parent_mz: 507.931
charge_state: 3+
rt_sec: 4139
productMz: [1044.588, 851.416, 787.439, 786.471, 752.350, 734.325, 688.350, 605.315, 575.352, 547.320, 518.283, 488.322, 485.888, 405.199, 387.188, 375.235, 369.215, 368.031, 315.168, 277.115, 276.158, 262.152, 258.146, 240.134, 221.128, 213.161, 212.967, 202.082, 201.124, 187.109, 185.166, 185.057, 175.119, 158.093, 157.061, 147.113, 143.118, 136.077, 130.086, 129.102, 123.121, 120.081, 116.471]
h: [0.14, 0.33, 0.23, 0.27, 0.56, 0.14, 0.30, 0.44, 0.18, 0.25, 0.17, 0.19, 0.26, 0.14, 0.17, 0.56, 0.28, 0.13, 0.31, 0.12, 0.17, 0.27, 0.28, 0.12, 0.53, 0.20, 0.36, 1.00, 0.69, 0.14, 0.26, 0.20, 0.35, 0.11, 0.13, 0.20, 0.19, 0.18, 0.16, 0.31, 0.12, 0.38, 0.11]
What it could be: {"SNLVSGLVM[+15.9949]SIEEK": "confident, 99%"}
Molecular formula: C64H112N16O24S; Calculated monoisotopic mass: 1520.7756 Da; Explained intensity: 41%; Bond coverage: 9 of 13; Taxon: Bos taurus; Order not fixed by the main ion series: S1-N2, V4-L7
Peak annotations:
* 147.113 = y1+ +K
* 276.158 = y2+ +E
* 405.199 = y3+ +E
* 518.283 = y4+ +I
* 605.315 = y5+ +S
* 752.350 = y6+ +M[+15.9949]
* 851.416 = y7+ +V
* 202.082 = b2+ +SN
* 315.168 = b3+ +L
* 129.102 = y1-H2O+
* 130.086 = y1-NH3+
* 258.146 = y2-H2O+
* 387.188 = y3-H2O+
* 688.350 = y6-CH4SO+
* 185.057 = b2-NH3+

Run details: Derived from Bos taurus. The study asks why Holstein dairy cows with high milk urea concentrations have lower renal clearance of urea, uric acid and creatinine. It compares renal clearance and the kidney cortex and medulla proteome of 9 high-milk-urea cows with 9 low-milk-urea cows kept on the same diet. Sample details: strain: German Holstein; material: kidney cortex and medulla; medium: total mixed ration, 15% crude protein. Cleaved with trypsin. Analysis was carried out on Q Exactive HF.